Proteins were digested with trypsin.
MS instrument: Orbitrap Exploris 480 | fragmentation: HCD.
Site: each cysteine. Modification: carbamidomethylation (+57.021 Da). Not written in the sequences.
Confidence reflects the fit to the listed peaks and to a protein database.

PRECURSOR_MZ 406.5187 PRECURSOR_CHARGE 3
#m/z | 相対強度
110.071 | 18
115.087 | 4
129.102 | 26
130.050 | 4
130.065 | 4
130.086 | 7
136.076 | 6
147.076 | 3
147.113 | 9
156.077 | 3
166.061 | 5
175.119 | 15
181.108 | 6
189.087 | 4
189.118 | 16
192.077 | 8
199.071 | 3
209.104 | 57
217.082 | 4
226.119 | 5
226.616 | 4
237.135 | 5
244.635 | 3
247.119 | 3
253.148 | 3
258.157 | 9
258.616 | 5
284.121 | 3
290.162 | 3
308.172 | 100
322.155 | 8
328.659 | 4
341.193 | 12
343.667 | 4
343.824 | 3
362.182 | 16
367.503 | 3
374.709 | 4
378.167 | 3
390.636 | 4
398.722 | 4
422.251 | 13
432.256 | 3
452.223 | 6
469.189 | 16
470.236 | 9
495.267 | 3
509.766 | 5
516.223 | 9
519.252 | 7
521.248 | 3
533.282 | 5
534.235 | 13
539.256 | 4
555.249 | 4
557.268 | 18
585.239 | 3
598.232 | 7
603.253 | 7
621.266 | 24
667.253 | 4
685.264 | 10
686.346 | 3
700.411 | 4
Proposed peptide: AHVPQSEM(ox)M(ox)R
How sure: firm
Also possible: none
Mods: oxidation on M8 and oxidation on M9
Elemental formula: C48H80N16O17S2
Cleavages seen: 7 of 9
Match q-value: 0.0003
From protein: Elongation factor G (GQ588_08695, A0A857DHC2)
Protein positions: 605-614
Taxon: Dehalobacter restrictus
Precursor neutral mass: 1216.534 Da
Assignments: 110.071 H immonium, 175.119 y1, 181.108 a2, 189.087 internal SE-CO, 199.071 internal SE-H2O, 209.104 b2, 217.082 internal SE, 226.119 internal PQ, 237.135 internal HV, 258.157 y2-CH4SO, 290.162 b3-H2O, 308.172 b3, 322.155 y2, 469.189 y3, 533.282 b5, 534.235 y4-CH4SO, 598.232 y4, 621.266 y5-CH4SO, 667.253 y5-H2O, 685.264 y5